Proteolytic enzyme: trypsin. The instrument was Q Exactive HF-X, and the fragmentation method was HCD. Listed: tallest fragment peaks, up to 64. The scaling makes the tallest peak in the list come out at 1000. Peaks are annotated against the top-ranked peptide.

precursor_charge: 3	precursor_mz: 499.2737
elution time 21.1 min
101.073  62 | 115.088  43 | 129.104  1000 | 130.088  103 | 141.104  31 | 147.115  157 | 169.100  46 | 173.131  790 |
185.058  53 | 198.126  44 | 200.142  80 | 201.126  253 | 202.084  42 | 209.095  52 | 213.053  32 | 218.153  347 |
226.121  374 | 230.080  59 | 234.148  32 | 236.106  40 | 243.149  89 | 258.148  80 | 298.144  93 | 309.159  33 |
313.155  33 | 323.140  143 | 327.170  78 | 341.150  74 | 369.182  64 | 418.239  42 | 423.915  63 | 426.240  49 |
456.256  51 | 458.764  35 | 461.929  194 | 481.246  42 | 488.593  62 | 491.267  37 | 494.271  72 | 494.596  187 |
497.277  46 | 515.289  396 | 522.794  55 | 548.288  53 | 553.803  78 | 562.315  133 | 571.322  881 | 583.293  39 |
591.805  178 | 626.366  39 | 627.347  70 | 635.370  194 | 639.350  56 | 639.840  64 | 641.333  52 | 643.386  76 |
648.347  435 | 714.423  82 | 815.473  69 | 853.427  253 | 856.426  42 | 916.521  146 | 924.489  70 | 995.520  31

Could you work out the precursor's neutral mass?
From (m/z − 1.00728) × 3 we get 1494.799 Da.

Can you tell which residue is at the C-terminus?
K = lysine.

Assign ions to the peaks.
y1 +K: 147.115
y2 +S: 234.148
y8: 853.427
y9^2 +K: 491.267
y10^2 +N: 548.288
y11^2 +S: 591.805
y12^2 +L: 648.347
b2 +TV: 201.126
b5 +LSN: 515.289
b6 +K: 643.386
y1-H2O: 129.104
y1-NH3: 130.088
y11-NH3^2: 583.293
y12-NH3^2: 639.840
b5-H2O: 497.277
b8-H2O^2: 426.240
a2: 173.131
imm. Q: 101.073

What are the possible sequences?
TVLSNKPEQGHASK
Confidence: 99%
Alternative assignments: none